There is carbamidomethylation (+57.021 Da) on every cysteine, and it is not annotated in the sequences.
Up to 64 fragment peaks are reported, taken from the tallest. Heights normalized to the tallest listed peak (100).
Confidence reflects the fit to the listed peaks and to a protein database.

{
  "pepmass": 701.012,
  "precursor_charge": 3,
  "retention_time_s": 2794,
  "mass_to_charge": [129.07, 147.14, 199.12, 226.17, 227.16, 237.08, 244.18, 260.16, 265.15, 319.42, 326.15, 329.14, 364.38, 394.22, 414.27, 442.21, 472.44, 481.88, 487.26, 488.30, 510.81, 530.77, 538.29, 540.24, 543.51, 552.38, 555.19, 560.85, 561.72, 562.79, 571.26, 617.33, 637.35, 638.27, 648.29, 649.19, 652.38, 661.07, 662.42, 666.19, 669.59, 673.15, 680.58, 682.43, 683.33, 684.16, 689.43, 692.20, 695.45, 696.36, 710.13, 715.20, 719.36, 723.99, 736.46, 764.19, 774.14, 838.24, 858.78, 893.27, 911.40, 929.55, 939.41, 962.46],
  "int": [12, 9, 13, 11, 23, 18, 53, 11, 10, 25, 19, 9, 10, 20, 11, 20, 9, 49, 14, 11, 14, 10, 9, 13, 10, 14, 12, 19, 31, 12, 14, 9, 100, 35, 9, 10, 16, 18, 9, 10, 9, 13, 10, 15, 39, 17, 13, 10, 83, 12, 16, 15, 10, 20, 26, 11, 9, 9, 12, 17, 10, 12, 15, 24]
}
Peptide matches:
1. QEQHEEEKTPEVPPAQPK (confident, 99%)
Modifications: none
Calculated mass: 2100.0124 Da
Explained intensity: 42%
Order taken from the database: Q1-Q3, H4-E6, E7-T9, P10-E11, P14-Q16
Ion assignments: y1-H2O (129.07), y1 (147.14), y2-H2O (226.17), y2-NH3 (227.16), y2 (244.18), y9^2+ (481.88), y5 (540.24), b9-H2O^2+ or b9-NH3^2+ (561.72), y6 (637.35), y6 isotope (638.27), y12^2+ (661.07), b11^2+ (683.33), b12-H2O^2+ (723.99), y7 (736.46), y15^2+ (858.78), b16^2+ (929.55), y9 (962.46)

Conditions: Cleaved with trypsin. The fragmentation method was HCD. MS2 resolution: low (0.5 m/z tolerance).